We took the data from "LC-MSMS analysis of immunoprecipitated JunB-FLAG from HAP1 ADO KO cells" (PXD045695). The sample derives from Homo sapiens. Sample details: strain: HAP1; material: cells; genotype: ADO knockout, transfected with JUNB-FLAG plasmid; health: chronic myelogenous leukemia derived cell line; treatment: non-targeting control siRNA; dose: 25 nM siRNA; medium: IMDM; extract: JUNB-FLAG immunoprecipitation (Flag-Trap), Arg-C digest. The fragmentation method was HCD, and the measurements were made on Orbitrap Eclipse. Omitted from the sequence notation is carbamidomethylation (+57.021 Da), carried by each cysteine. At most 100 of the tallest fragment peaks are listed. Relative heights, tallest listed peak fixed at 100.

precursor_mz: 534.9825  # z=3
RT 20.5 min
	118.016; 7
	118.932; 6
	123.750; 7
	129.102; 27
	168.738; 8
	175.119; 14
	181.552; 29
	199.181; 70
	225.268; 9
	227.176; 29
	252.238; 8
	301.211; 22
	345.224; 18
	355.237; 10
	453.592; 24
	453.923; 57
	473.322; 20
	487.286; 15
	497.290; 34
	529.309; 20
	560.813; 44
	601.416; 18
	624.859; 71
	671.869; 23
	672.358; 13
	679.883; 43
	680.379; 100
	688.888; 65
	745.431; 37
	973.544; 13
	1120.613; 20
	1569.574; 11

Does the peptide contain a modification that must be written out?
Nope.

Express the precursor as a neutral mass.
M = (m/z − 1.00728) × 3 = 1601.926 Da.

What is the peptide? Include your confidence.
- LLQKFNEEKKGIR | 0.99

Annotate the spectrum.
y1+ at 175.119 | a2+ at 199.181 | b2+ at 227.176 | y5++ at 301.211 | y3+ at 345.224 | b3+ at 355.237 | y4+ at 473.322 | y12+++ at 497.290 | prec-NH3+++ at 529.309 | y9++ at 560.813 | y5+ at 601.416 | y10++ at 624.859 | y11-H2O++ at 679.883 | y11-NH3++ at 680.379 | y11++ at 688.888 | y12++ at 745.431 | y8+ at 973.544 | y9+ at 1120.613